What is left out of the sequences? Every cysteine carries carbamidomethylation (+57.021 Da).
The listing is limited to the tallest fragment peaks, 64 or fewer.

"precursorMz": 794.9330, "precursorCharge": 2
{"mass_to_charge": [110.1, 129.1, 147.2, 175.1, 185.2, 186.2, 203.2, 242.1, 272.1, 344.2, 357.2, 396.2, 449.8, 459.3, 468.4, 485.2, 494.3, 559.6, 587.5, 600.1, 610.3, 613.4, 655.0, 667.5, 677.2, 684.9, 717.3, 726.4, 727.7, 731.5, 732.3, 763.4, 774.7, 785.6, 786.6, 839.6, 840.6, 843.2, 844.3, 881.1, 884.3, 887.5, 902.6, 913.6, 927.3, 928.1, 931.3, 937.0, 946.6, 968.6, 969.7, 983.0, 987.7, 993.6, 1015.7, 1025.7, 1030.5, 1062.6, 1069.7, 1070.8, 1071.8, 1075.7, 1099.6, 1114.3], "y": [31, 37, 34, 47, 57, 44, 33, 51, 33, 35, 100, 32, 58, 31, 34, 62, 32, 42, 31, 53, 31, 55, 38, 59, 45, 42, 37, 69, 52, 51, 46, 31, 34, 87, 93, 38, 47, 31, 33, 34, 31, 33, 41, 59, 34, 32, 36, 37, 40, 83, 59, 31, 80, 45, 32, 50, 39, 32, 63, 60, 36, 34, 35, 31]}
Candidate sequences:
  TTGPYTEILQQPLK: 0.99
Modified residues: none | Elemental formula: C72H117N17O23 | Bonds covered: 8 of 13 | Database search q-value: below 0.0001 | Neutral mass: 1587.851 Da
Interpreted peaks: 129.1 y1-H2O, 147.2 y1, 175.1 a2, 203.2 b2, 242.1 b3-H2O or y2-H2O, 357.2 y3 or b4, 485.2 y4, 613.4 y5, 726.4 y6, 839.6 y7, 968.6 y8, 969.7 y8 iso1, 1069.7 y9

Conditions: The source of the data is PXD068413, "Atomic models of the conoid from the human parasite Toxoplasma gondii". The sample analysed here came from Toxoplasma gondii. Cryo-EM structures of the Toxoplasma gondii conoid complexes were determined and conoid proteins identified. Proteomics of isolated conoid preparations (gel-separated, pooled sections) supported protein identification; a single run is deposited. Digested with trypsin. The mass spectrometer used for acquisition was Orbitrap Eclipse. MS2 resolution: low (0.5 m/z tolerance).